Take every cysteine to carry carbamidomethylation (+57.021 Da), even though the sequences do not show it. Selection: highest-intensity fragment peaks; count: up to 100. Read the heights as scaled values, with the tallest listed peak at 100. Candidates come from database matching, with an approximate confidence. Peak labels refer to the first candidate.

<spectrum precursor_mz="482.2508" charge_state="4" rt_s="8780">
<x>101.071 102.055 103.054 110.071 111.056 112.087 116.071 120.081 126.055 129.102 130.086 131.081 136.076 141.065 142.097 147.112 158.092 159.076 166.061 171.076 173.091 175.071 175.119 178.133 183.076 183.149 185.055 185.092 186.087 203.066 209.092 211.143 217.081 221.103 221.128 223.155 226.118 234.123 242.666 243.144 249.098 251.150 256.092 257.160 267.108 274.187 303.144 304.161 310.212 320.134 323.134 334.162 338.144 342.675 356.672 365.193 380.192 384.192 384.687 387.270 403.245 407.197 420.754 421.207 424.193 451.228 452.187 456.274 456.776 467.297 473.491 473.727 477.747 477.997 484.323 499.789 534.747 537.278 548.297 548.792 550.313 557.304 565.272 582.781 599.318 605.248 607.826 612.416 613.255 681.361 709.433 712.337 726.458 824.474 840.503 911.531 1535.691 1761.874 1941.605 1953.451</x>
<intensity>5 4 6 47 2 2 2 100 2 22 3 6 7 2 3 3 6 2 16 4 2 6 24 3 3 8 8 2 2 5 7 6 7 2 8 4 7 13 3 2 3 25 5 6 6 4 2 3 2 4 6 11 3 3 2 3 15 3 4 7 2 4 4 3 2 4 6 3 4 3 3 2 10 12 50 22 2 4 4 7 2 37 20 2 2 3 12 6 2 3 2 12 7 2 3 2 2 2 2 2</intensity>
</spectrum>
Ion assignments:
- y1 +R, 175.119
- y2 +V, 274.187
- y3 +I, 387.270
- y4 +P, 484.323
- y4^2, 242.666
- y5 +K, 612.416
- y6 +N, 726.458
- y7 +N, 840.503
- y7^2, 420.754
- y8^2 +A, 456.274
- y9^2 +S, 499.789
- y10^2 +D, 557.304
- y11^2 +T, 607.826
- y12^2 +F, 681.361
- b2 +IH, 251.150
- b3 +E, 380.192
- b4 +A, 451.228
- b4^2, 226.118
- b5 +N, 565.272
- b6 +F, 712.337
- b6^2, 356.672
- b7^2 +T, 407.197
- y1-17, 158.092
- y2-17, 257.160
- y4-17, 467.297
- y6-17, 709.433
- y10-18^2, 548.297
- y10-17^2, 548.792
- y11-17^2, 599.318
- a2, 223.155
- a5, 537.278
- prec-18^4, 477.747
- prec-17^4, 477.997
- int SA-28, 131.081
- int SA-18, 141.065
- int SA, 159.076
- int DS-28, 175.071
- int PI-28, 183.149
- int DS-18, 185.055
- int AN, 186.087
- int DS, 203.066
- int PI, 211.143
- int TD, 217.081
- int NK, 243.144
- int HE-18, 249.098
- int HE, 267.108
- int PIV, 310.212
- int HEA-18, 320.134
- int HEA, 338.144
- int HEAN, 452.187
- imm. E, 102.055
- imm. H, 110.071
- imm. R-17, 112.087
- imm. F, 120.081
Potential peptides:
1. IHEANFTDSANNKPIVR, almost certain, 99%
Molecular formula: C83H132N26O27 | Error: -0.7 ppm | Protein: Moesin/ezrin/radixin homolog 1 (Bma-frm-1, A0A4E9FQZ8) | Protein positions: 1732-1748 | Taxon: Brugia malayi | Neutral mass: 1924.974 Da | Residues whose order the peaks leave open: I1-H2

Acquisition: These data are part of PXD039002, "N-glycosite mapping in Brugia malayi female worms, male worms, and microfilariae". Organism of origin: Brugia malayi. Experimental condition: material: whole worms; time: adult male; treatment: PNGase F deglycosylation in 18O water; extract: total tryptic peptides (no enrichment). Protease: trypsin. Analysis was carried out on Q Exactive.